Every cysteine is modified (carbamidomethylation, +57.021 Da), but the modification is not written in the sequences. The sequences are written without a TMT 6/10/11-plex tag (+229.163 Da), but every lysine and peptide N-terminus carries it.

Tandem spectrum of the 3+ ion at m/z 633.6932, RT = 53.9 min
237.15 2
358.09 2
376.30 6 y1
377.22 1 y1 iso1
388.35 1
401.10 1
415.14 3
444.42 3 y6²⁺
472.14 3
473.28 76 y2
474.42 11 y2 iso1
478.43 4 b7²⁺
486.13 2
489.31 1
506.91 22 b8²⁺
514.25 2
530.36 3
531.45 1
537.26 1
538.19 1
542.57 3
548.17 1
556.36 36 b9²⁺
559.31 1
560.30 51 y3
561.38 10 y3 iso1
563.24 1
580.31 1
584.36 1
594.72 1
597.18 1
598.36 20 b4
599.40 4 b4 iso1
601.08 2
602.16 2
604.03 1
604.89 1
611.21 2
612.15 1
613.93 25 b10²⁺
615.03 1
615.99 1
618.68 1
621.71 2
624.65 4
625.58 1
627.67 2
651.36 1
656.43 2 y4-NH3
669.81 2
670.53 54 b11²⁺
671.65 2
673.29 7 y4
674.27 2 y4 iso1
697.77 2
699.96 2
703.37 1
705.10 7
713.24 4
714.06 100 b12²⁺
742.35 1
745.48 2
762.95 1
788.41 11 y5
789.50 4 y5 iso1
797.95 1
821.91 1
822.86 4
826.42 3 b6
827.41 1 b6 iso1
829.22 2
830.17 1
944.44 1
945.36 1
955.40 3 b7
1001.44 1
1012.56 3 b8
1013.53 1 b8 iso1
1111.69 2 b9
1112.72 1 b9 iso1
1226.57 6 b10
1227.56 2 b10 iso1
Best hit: SAPLPMEGVDISPK - confident, 99%
Theoretical neutral mass: 1898.0589 Da | Error: -0.6 ppm | Bond coverage: 9 of 13 | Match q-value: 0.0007 | Protein match: Peptidyl-prolyl cis-trans isomerase FKBP4 (FKBP4, Q02790) | Location: 15-28 | Protein's organism: Homo sapiens | Cleavage: one end was not made by the enzyme | Residues the ladder does not order: S1-L4, P5-M6

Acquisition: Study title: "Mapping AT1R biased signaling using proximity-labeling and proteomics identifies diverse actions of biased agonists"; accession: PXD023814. The sample derives from Homo sapiens. Conditions of this sample: material: cells (streptavidin-enriched proximity-labeled proteins); genotype: doxycycline-inducible AT1R-APEX overexpression; extract: biotin-streptavidin enrichment; method: TMT multiplexed labeling, Orbitrap. Protease: trypsin. Precursors were fragmented using CID. Fragment m/z values are accurate only to about 0.5.